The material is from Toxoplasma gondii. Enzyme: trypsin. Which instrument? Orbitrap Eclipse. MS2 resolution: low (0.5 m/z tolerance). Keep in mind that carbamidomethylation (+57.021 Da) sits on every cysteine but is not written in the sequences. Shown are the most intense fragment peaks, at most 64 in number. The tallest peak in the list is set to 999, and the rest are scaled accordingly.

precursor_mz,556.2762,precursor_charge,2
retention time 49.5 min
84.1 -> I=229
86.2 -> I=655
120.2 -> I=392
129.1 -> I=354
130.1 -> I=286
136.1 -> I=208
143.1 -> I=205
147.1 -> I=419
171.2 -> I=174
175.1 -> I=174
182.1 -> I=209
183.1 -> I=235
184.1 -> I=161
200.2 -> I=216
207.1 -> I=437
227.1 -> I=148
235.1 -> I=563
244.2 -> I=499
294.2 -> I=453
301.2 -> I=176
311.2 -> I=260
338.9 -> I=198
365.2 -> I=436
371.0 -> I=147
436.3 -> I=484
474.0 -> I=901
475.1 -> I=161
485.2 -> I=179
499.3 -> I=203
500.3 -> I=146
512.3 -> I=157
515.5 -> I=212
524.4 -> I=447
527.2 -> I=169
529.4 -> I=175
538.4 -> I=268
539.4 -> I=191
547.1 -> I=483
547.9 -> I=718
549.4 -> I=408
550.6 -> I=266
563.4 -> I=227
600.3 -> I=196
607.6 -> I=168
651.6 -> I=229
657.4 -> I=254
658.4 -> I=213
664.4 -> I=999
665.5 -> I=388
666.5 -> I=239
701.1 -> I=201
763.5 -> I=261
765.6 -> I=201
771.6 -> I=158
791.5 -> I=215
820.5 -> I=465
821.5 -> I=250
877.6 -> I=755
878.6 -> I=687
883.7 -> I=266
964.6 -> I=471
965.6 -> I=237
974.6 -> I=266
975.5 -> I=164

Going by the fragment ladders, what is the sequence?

Neutral precursor mass: 1110.538 Da, from m/z 556.2762 at charge 2+.

Beginning at water plus a proton (19.018), read the y ions from the C-terminus:
y1 147.1: +128.1 = K/Q
y2 294.2: +147.1 = F
y3 365.2: +71.0 = A
y4 436.3: +71.1 = A
y5 549.4: +113.1 = L/I
y6 664.4: +115.0 = D
y7 763.5: +99.1 = V
y8 820.5: +57.0 = G
y9 877.6: +57.1 = G
y10 964.6: +87.0 = S
Remaining mass between the last y ion and MH+: 146.9 = perhaps F, or M(+15.99)

These steps get as far as (146.9 Da)SGGVDLAAF(K/Q), leaving the gaps open. Mass does not tell L from I, so L stands for either.

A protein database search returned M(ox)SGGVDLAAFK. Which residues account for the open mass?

The gap of 146.9 is M(ox), calculated 147.035.
Calculated mass 1110.538 Da; observed 1110.538 Da.

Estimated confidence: 99%
Assigned peaks: y6 (664.4), y9 (877.6), L/I immonium (86.2), b2 (235.1), y4 (436.3), precursor-H2O²⁺ (547.1), y10 (964.6), y8 (820.5), y2 (294.2), a2 (207.1), y3 (365.2), y1 (147.1), y5 (549.4), F immonium (120.2), y6+i (665.5), y1-H2O (129.1), y7 (763.5), y8+i (821.5), y10+i (965.6)